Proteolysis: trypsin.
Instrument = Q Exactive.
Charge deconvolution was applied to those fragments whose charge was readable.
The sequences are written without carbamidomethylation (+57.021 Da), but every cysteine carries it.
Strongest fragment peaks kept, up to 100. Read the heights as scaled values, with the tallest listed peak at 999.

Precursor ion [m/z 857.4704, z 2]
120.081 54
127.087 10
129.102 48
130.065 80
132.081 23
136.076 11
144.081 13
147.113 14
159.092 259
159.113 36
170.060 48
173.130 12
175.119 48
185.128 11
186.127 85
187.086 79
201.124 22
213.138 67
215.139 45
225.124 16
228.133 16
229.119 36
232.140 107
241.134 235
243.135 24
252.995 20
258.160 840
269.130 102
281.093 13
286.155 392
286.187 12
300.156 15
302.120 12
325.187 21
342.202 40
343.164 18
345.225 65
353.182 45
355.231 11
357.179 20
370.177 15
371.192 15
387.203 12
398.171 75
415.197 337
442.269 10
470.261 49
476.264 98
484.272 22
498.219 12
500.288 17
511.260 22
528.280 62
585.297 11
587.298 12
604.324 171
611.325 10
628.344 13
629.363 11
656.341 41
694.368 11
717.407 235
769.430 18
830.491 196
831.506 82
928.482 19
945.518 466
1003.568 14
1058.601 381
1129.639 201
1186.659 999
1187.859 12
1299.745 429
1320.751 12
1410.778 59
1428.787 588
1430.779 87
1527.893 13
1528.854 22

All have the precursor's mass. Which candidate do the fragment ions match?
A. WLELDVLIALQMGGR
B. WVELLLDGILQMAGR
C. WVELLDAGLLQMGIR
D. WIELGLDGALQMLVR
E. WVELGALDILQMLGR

Option E, WVELGALDILQMLGR. b and y ions with a match: 2 for A, 8 for B, 12 for C, 2 for D and 19 for E.

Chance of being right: 99%
Labelled peaks: 1186.659 y11, 258.160 a2, 1428.787 y13, 945.518 y8, 1299.745 y12, 286.155 b2, 1058.601 y9, 415.197 b3, 159.092 immonium W, 717.407 y6, 1129.639 y10, 830.491 y7, 604.324 y5, 232.140 y2, 476.264 y4, 345.225 y3, 528.280 b4, 1410.778 y13-H2O, 470.261 internal-DILQ, 175.119 y1, 215.139 internal-EL-CO, 656.341 b6, 342.202 internal-VEL, 229.119 internal-VE, 243.135 internal-EL, 201.124 internal-VE-CO, 357.179 internal-GALD, 769.430 b7, 500.288 a4, 225.124 internal-EL-H2O, 371.192 internal-ELGA, 300.156 internal-ELG, 628.344 a6, 587.298 y5-NH3, 387.203 a3, 585.297 b5, 185.128 internal-AL